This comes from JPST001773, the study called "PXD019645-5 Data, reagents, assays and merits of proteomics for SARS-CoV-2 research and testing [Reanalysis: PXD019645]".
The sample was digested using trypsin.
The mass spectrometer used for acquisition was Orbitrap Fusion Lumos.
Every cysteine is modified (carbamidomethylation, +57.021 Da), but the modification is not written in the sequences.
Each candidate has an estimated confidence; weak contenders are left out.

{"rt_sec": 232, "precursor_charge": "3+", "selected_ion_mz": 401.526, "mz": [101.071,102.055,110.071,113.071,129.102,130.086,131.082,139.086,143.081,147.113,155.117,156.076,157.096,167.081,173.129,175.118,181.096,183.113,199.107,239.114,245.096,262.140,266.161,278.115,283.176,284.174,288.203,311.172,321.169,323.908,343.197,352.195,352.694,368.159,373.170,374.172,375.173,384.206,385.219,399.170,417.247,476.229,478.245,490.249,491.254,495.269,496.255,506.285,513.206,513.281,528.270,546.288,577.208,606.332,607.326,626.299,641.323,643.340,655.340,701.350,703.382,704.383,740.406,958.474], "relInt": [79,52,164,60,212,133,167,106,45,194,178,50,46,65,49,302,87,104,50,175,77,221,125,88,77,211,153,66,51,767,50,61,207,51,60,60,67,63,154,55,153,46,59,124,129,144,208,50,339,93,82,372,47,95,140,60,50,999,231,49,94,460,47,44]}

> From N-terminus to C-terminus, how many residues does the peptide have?
The peptide has 10 residues.

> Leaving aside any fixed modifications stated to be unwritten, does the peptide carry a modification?
Yes, the peptide has oxidation on M1.

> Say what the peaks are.
- 147.113: y1
- 284.174: y2
- 385.219: y3
- 513.281: y4
- 740.406: y6
- 958.474: y8
- 528.270: y9(2+)
- 245.096: b2
- 577.208: b5
- 129.102: y1-18
- 130.086: y1-17
- 266.161: y2-18
- 495.269: y4-18
- 496.255: y4-17
- 181.096: b2-64
- 399.170: b4-64
- 626.299: b6-64
- 101.071: Q immonium
- 110.071: H immonium

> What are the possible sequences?
M(ox)PSMNIQTHK, 0.99

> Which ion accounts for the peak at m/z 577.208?
Identity of m/z 577.208: b5 - the first 5 residues (MPSMN), charge 1+.

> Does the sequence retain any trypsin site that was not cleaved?
Missed sites: 0.

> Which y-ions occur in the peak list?
y1, y2, y3, y4, y6, y8 and y9.

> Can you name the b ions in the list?
b2 and b5.